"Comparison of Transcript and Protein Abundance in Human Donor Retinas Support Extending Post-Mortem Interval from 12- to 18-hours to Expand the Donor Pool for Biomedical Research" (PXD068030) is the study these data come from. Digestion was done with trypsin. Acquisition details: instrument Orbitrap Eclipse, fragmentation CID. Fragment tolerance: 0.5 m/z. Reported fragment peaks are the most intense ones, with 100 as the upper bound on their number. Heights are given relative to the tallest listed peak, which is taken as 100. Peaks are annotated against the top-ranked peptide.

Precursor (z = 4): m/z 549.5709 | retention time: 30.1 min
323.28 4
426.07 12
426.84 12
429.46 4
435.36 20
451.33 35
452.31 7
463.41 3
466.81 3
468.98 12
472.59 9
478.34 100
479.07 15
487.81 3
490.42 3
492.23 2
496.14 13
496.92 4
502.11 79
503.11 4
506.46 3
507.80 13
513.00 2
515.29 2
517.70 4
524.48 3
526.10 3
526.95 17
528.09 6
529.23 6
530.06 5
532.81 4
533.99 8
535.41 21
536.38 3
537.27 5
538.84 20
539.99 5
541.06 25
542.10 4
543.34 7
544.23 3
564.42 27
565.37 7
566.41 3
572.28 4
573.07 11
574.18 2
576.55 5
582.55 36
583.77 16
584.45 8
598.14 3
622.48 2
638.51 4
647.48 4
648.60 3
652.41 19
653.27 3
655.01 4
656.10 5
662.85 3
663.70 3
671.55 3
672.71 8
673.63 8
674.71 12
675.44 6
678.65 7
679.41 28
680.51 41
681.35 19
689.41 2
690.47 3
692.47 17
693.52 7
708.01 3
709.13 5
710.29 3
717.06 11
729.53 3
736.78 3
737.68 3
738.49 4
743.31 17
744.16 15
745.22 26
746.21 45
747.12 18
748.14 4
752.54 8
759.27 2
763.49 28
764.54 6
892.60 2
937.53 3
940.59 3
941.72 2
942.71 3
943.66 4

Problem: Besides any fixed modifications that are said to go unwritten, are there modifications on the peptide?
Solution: Yes, list a TMTpro tag on the N-terminus, a TMTpro tag on K1 and a TMTpro tag on K11.

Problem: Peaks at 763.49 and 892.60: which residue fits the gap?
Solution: A residue mass of 129.04, that of glutamate (E), matches the observed gap of 129.11.

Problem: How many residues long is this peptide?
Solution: 11 residues.

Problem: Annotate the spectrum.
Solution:
m/z 451.33: y1
m/z 452.31: y1 M+1
m/z 478.34: b7(3+)
m/z 502.11: b8(3+)
m/z 526.95: b4(2+)
m/z 564.42: y2
m/z 565.37: y2 M+1
m/z 582.55: b10(3+)
m/z 652.41: b6(2+)
m/z 672.71: y9(2+)
m/z 692.47: y3
m/z 693.52: y3 M+1
m/z 717.06: b7(2+)
m/z 752.54: b8(2+)
m/z 763.49: y4
m/z 764.54: y4 M+1
m/z 892.60: y5

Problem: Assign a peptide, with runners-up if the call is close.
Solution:
#1 (+304.21)-K(+304.21)DAENHEAQLK(+304.21) (0.99)

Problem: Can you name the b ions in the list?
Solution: b4, b6, b7, b8 and b10.

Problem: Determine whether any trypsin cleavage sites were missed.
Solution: The sequence shows 1: after K1.